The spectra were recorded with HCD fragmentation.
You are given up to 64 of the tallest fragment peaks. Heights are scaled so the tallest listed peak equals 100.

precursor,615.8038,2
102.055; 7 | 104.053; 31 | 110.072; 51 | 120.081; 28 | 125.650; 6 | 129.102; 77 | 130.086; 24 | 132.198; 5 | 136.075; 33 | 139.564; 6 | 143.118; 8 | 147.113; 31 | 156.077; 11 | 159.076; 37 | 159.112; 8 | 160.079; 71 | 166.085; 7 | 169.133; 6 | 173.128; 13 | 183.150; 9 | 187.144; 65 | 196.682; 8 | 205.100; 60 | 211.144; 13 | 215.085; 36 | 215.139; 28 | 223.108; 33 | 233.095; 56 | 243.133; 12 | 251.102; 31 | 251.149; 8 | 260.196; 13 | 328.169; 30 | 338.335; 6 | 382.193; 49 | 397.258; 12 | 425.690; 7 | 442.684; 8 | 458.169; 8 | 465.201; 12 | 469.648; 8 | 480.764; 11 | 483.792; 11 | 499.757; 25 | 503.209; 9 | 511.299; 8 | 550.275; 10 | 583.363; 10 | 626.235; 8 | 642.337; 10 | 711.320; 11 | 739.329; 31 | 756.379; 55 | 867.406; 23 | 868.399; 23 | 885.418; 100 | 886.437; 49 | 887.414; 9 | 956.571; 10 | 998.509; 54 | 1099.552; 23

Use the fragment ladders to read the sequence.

At charge 2+, a precursor m/z of 615.8038 gives a neutral mass of 1229.593 Da.

Series: y; read from: C-terminus; start: water plus a proton (19.018):
y1 147.113: +128.095 = K
y2 260.196: +113.083 = L/I
y3 397.258: +137.062 = H
y4 511.299: +114.041 = N
y5 642.337: +131.038 = M
y6 756.379: +114.042 = N
y7 885.418: +129.039 = E
y8 998.509: +113.091 = L/I
y9 1099.552: +101.043 = T
The whole peptide (MH+) lies 131.05 above the last y ion, matching M

The peptide in the match is MTIENMNHLK, at 1229.590 Da by calculation. Caveat: nothing in these steps tells L from I.

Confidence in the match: 99%
Annotated peaks:
ion	m/z
y1	147.11
y2	260.20
y3	397.26
y4	511.30
y5	642.34
y6	756.38
y7	885.42
y8	998.51
y8^2+	499.76
y9	1099.55
y9^2+	550.28
b2	233.10
y1-H2O	129.10
y1-NH3	130.09
y7-H2O	867.41
y7-NH3	868.40
b2-H2O	215.09
b3-H2O	328.17
a2	205.10
int(TI-CO)	187.14
int(TI)	215.14
int(IE)	243.13
int(HL)	251.15
E immonium	102.06
M immonium	104.05
H immonium	110.07